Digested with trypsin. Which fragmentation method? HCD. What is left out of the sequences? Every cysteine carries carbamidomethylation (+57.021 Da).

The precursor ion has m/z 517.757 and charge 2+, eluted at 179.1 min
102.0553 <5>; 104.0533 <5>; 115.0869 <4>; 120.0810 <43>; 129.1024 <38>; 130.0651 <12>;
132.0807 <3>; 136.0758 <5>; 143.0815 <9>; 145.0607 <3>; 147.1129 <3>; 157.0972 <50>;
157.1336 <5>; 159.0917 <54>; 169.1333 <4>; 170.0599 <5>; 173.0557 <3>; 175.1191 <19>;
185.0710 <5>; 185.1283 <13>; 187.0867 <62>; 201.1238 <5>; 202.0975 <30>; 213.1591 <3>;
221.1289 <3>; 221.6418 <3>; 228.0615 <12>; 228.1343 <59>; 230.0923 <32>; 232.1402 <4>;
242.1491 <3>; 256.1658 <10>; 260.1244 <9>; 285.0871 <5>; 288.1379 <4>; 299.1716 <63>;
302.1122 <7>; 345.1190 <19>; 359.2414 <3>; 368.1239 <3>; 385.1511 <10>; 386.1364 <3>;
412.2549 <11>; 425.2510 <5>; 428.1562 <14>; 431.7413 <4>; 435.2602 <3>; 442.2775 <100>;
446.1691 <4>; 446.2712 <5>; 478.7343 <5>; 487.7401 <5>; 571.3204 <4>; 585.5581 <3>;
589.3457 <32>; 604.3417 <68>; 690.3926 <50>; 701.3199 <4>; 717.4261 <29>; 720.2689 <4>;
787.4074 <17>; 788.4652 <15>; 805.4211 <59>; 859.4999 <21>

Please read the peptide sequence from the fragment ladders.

Taking the precursor at m/z 517.757 with its charge of 2+, we get a neutral mass of 1033.499 Da.

The y ions, taken from the C-terminus, build up from water plus a proton (19.018):
y1 175.1191: +156.1013 = R
y2 232.1402: +57.0211 = G
y4 442.2775: +210.1373 = a gap, perhaps L/I + P
y5 589.3457: +147.0682 = F
y6 690.3926: +101.0469 = T
y7 805.4211: +115.0285 = D
Interval from the last y ion to the full peptide (MH+): 229.09 = a gap, perhaps D + N

Series: b; read from: N-terminus; start: a proton (1.007):
b? 230.0923: +229.0850 = a gap, perhaps D + N
b? 345.1190: +115.0267 = D
b? 446.1691: +101.0501 = T

Partial sequence: <gap 229.0850>DTF<gap 210.1373>GR.

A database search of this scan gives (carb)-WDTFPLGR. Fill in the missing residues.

229.0850 = (carb)-W (calculated 229.085)
210.1373 = PL (calculated 210.137)
Its calculated mass is 1033.498 Da, and the precursor gives 1033.499.

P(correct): 0.99
Annotation:
ion	m/z
y1 +R	175.1191
y2 +G	232.1402
y4 +PL	442.2775
y4++	221.6418
y5 +F	589.3457
y6 +T	690.3926
y7 +D	805.4211
b1 +(carb)-W	230.0923
b2 +D	345.1190
b3 +T	446.1691
y4-NH3	425.2510
y7-H2O	787.4074
b3-H2O	428.1562
a1	202.0975
Imm-F	120.0810
Imm-W	159.0917